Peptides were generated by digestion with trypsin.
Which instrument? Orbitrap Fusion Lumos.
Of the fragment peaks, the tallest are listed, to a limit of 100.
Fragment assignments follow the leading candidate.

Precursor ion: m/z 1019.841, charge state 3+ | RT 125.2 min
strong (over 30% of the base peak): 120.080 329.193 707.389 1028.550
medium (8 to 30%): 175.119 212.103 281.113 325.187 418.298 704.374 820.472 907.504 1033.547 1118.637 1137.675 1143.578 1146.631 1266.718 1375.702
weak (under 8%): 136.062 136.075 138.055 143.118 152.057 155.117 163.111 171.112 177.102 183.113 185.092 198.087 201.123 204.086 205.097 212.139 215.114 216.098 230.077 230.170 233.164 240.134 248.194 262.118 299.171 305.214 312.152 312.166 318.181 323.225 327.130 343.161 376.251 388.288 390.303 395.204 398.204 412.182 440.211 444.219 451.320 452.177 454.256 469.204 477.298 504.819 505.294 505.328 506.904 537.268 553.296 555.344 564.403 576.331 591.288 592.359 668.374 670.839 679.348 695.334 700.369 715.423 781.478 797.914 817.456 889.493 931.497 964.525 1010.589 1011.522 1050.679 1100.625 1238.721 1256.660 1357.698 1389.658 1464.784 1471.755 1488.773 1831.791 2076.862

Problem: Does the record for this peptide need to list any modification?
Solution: Yes - a TMTpro tag on the N-terminus and phosphorylation on S8.

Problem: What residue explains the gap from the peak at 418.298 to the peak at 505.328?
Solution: gap=87.030; residue=serine (S); residue mass=87.032

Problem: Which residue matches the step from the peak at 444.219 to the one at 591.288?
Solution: The residue mass of phenylalanine (F) is 147.068, which matches the gap of 147.069.

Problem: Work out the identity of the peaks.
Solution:
m/z 329.19: y(3)
m/z 1028.55: y(9)
m/z 120.08: Imm-F
m/z 707.39: b(4)
m/z 820.47: b(5)
m/z 907.50: b(6)
m/z 1033.55: b(8)-H3PO4
m/z 1375.70: b(11)-H3PO4
m/z 1146.63: b(9)-H3PO4
m/z 1143.58: y(10)
m/z 418.30: b(1)
m/z 175.12: y(1)
m/z 325.19: PNL internal
m/z 704.37: y(6)
m/z 212.10: PN internal
m/z 305.21: whole tag
m/z 312.17: y(3)-NH3
m/z 1256.66: y(11)
m/z 591.29: y(5)
m/z 1357.70: y(12)
m/z 505.33: b(2)
m/z 230.08: ND internal
m/z 1471.76: y(13)
m/z 444.22: y(4)
m/z 592.36: b(3)
m/z 889.49: b(6)-H2O
m/z 964.53: b(7)
m/z 343.16: IND internal
m/z 216.10: NT internal
m/z 390.30: a(1)
m/z 440.21: LDPN internal
m/z 931.50: y(8)
m/z 700.37: PNLLFD internal
m/z 670.84: y(12)-NH3^2
m/z 327.13: DPN internal
m/z 817.46: y(7)
m/z 198.09: NT-H2O internal
m/z 201.12: LS internal
m/z 215.11: y(2)-NH3
m/z 1488.77: b(12)-H3PO4
m/z 183.11: LS-H2O internal
m/z 1011.52: y(9)-NH3

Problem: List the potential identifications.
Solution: (+304.21)-LSSDLSGS(+79.97)INDLNTLDPNLLFDPGR
Conf.: almost certain

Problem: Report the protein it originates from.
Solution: DNA-binding protein RFX7 (Rfx7, F8VPJ6), residues 1385 to 1409.

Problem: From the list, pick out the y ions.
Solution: y1, y3, y4, y5, y6, y7, y8, y9, y10, y11, y12 and y13.

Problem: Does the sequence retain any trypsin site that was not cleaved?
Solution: There are none.

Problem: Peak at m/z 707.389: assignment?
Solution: The annotation at m/z 707.389 is b(4), which stands for the first 4 residues (LSSD), charge 1+.